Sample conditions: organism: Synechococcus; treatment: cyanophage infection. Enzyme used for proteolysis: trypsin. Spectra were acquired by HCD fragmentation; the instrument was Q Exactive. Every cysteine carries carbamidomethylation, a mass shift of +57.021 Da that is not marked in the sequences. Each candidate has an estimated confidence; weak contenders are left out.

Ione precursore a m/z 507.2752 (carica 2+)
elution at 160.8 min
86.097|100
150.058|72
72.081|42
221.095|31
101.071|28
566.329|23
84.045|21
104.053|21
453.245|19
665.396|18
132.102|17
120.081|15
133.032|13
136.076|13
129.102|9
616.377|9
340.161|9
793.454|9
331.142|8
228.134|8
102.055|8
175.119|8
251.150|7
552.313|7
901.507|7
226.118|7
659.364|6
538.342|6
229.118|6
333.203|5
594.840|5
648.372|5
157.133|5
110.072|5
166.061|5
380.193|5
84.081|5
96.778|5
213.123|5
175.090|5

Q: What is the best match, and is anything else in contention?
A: LPQNLVQAM
Assignment confidence: 99%

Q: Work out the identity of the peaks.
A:
mz,ion
86.097,imm L/I
150.058,y1
72.081,imm V
221.095,y2
101.071,imm Q
566.329,b5
84.045,imm Q-17
104.053,imm M
453.245,b4
665.396,b6
340.161,internal PQN
793.454,b7
331.142,y3-18
228.134,internal NL
552.313,internal PQNLV
226.118,internal PQ
648.372,b6-17

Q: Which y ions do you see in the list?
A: y1 and y2.

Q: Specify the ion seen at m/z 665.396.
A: The peak at m/z 665.396 is assigned to b6, which represents the first 6 residues (LPQNLV), charge 1+.

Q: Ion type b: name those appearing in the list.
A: b4, b5, b6 and b7.